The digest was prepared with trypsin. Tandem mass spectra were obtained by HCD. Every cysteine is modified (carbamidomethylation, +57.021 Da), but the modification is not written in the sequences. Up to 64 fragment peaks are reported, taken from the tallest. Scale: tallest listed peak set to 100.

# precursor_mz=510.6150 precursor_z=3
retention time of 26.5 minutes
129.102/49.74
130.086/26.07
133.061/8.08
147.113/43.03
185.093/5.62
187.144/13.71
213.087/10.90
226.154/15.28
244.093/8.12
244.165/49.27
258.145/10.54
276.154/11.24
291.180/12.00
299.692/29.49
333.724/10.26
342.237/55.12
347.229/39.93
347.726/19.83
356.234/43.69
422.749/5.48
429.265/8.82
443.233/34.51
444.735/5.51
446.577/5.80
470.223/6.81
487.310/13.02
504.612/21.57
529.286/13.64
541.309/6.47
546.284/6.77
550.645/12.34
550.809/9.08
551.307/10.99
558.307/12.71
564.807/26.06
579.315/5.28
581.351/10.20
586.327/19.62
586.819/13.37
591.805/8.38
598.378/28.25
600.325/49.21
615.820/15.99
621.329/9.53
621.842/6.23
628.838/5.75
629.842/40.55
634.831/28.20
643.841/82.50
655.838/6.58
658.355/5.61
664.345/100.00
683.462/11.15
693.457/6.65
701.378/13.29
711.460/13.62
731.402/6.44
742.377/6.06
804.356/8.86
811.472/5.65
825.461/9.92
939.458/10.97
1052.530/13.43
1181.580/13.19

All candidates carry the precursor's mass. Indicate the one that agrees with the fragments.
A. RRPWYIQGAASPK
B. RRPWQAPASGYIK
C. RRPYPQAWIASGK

Option A: RRPWYIQGAASPK.

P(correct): 0.99
Fragment assignments:
y(1)-H2O: 129.102
y(1)-NH3: 130.086
y(1): 147.113
y(2)-H2O: 226.154
y(2): 244.165
p-H2O+++: 504.612
b(8)++: 529.286
b(9)++: 564.807
b(4)-NH3: 579.315
b(10)++: 600.325
b(11)-H2O++: 634.831
b(11)++: 643.841
y(7): 658.355
b(5)-NH3: 742.377